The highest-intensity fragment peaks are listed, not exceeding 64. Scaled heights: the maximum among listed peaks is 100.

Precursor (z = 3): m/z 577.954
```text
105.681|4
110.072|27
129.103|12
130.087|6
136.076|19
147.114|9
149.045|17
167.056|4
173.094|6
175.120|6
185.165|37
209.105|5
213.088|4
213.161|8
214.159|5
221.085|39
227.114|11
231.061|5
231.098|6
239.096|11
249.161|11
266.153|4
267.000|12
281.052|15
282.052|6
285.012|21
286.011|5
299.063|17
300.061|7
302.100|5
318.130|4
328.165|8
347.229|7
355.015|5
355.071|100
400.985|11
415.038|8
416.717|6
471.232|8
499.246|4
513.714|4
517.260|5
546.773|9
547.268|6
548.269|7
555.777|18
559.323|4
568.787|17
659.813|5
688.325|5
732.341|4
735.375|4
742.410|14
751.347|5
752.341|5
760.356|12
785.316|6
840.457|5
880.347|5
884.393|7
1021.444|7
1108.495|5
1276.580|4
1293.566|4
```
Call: VLGSGPISHVNNNDTHA (confidence 0.99)
Chemical formula: C72H114N24O26
Share of listed intensity explained: 22%
Observed mass: 1730.840 Da
Residues the ladder does not order: V1-L2, G3-S4, P6-I7, N11-D14, H16-A17
Fragment annotation: {"y2+": 227.114, "y3+": 328.165, "y7+": 785.316, "y8+": 884.393, "y9+": 1021.444, "y10+": 1108.495, "y12++": 659.813, "y13++": 688.325, "y15++": 760.356, "b2+": 213.161, "y2-H2O+": 209.105, "y4-H2O++": 213.088, "y15-H2O++": 751.347, "a2+": 185.165, "imm H": 110.072}

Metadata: This sample is of Saccharomyces cerevisiae origin. Sample conditions: material: mitochondria; genotype: wild type; method: Orbitrap Exploris 480, DDA positive mode. Proteins were digested with trypsin. MS/MS fragmentation: HCD.